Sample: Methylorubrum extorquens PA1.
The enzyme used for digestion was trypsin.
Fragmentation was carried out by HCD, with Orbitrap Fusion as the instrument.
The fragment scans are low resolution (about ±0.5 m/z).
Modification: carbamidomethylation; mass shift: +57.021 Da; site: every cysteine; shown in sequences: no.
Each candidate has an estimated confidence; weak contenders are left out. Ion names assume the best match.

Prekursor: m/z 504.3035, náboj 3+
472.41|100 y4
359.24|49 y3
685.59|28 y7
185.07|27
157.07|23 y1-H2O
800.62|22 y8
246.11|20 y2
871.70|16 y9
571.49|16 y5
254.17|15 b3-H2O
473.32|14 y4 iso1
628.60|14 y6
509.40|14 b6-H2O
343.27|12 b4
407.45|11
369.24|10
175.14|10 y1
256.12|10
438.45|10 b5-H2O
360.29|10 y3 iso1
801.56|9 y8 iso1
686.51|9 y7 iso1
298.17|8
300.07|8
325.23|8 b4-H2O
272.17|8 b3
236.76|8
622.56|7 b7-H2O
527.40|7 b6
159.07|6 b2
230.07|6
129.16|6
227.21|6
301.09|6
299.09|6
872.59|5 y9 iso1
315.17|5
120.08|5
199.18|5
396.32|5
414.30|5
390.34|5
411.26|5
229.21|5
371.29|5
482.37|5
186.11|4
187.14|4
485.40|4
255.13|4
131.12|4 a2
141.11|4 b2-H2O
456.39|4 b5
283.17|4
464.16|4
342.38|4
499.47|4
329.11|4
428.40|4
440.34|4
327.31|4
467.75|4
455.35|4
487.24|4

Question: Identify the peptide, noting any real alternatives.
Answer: GTLALALADGGVLLAR
Assignment confidence: firm, 99%